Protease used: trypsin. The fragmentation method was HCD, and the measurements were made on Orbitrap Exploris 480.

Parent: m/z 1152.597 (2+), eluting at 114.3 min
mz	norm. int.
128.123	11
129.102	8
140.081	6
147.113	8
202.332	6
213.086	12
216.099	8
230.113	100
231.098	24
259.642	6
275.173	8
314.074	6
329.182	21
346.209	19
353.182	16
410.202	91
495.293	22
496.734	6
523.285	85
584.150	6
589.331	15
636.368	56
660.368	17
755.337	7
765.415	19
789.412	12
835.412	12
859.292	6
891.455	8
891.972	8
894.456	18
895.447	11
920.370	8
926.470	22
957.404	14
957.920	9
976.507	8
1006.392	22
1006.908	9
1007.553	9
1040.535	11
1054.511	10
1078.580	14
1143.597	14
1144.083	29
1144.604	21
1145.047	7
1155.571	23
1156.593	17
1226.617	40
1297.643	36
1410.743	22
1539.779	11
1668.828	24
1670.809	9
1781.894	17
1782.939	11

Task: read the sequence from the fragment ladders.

A precursor at m/z 1152.597 with charge 2+ means a neutral mass of 2303.179 Da.

y ions: C-terminus first, starting mass water plus a proton (19.018):
y1 147.113: +128.095 = K
y2 275.173: +128.060 = Q
y3 346.209: +71.036 = A
y 589.331: +243.122 = a gap that may be D + K, or R + S (this step gives no order)
y 660.368: +71.037 = A
y 789.412: +129.044 = E
y 926.470: +137.058 = H
y 1155.571: +229.101 = a gap that may be Q + T (this step gives no order)
y 1226.617: +71.046 = A
y 1297.643: +71.026 = A
y 1410.743: +113.100 = L/I
y 1539.779: +129.036 = E
y 1668.828: +129.049 = E
y 1781.894: +113.066 = L/I
How far from the last y ion to MH+? 522.29 = a gap (residues unknown)

Take a proton (1.007) as the start and read the b series from the N-terminus:
b 353.182: +352.175 = a gap (residues unknown)
b 410.202: +57.020 = G
b 523.285: +113.083 = L/I
b 636.368: +113.083 = L/I
b 765.415: +129.047 = E
b 894.456: +129.041 = E
b 1007.553: +113.097 = L/I
b 1078.580: +71.027 = A

Putting the steps together: [352.175]GLLEELAA[229.101]HEA[243.122]AQK. This is not a full sequence. L stands for leucine or isoleucine, which have the same mass.

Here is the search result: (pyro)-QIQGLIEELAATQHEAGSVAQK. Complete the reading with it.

(pyro)-QIQ accounts for the 352.175 gap (calc. 352.175).
TQ accounts for the 229.101 gap (calc. 229.106).
GSV accounts for the 243.122 gap (calc. 243.122).
Its calculated mass is 2303.176 Da, and the precursor gives 2303.179.

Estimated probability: 0.99
What each peak is: 129.102 [y1-H2O], 147.113 [y1], 216.099 [int. AGS], 230.113 [int. TQ], 275.173 [y2], 329.182 [y3-NH3], 346.209 [y3], 353.182 [b3], 410.202 [b4], 495.293 [a5], 523.285 [b5], 589.331 [y6], 636.368 [b6], 660.368 [y7], 765.415 [b7], 789.412 [y8], 891.455 [y17++], 894.456 [b8], 926.470 [y9], 976.507 [y19++], 1007.553 [b9], 1040.535 [y20++], 1078.580 [b10], 1143.597 [precursor-H2O++], 1144.083 [precursor-NH3++], 1155.571 [y11], 1226.617 [y12], 1297.643 [y13], 1410.743 [y14], 1539.779 [y15], 1668.828 [y16], 1781.894 [y17]